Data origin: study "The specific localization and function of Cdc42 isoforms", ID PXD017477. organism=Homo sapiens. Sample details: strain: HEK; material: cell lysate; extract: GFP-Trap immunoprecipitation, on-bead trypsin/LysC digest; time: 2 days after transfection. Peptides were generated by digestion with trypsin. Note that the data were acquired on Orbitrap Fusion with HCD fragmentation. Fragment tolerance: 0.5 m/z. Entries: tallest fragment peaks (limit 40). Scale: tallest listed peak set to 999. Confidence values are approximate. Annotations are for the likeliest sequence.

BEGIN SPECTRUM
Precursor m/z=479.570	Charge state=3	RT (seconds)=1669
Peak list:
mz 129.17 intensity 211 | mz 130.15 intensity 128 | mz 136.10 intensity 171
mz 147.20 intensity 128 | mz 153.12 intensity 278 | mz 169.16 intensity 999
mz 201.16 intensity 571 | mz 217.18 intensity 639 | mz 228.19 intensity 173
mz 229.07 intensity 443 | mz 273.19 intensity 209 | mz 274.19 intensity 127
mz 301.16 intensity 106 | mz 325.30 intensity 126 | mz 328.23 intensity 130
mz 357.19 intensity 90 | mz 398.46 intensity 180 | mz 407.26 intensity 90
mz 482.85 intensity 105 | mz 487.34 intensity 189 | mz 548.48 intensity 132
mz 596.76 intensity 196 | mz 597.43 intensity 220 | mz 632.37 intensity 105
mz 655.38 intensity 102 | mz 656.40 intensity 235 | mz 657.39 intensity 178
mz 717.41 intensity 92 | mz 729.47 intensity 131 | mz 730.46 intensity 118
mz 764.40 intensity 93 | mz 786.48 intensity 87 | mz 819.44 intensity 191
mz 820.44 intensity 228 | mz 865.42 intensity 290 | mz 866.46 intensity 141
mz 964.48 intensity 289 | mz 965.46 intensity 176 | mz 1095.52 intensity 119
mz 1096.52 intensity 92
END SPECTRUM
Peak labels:
| m/z | ion |
|---|---|
| 147.20 | y1 |
| 407.26 | y3 |
| 325.30 | y5 2+ |
| 764.40 | y6 |
| 865.42 | y7 |
| 964.48 | y8 |
| 482.85 | y8 2+ |
| 1095.52 | y9 |
| 548.48 | y9 2+ |
| 596.76 | y10 2+ |
| 398.46 | y10 3+ |
| 129.17 | y1-H2O |
| 632.37 | y5-NH3 |
| 655.38 | b6-H2O |
| 328.23 | b6-H2O 2+ |
| 217.18 | a2 |
| 866.46 | y7 13C |
| 965.46 | y8 13C |
| 1096.52 | y9 13C |
Likeliest peptide: LMPMVTDNKMEK (near certain)
Matched intensity: 40%
Cleavages seen: 8 of 11
Protein match: Serine/threonine-protein kinase ATR (ATR, Q13535)
Protein positions: 2049-2060